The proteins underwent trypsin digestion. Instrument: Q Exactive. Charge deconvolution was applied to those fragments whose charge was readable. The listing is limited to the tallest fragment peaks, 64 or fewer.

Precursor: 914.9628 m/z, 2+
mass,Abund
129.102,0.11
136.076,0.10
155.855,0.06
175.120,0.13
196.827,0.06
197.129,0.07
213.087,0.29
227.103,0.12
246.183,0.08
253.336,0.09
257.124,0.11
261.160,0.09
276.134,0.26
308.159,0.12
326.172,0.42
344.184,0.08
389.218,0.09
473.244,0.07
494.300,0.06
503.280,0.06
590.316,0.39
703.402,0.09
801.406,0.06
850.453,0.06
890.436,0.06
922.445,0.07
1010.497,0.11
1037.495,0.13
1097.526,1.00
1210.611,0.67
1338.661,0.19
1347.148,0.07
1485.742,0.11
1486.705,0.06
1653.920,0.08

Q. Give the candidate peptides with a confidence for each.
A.
- ETLFQLSC(+57.02)FISQEVK	99%

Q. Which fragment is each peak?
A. 129.10 y1-H2O, 213.09 b2-H2O, 246.18 y2, 261.16 internal LF, 276.13 internal FQ, 326.17 b3-H2O, 344.18 b3, 389.22 internal LFQ, 473.24 b4-H2O, 503.28 y4, 590.32 y5, 703.40 y6, 801.41 b7-H2O, 850.45 y7, 1010.50 y8, 1097.53 y9, 1210.61 y10, 1338.66 y11, 1485.74 y12

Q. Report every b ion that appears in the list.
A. b3.

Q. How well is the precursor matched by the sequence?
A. Calculation gives m/z 914.9611, hence an error of +1.8 ppm.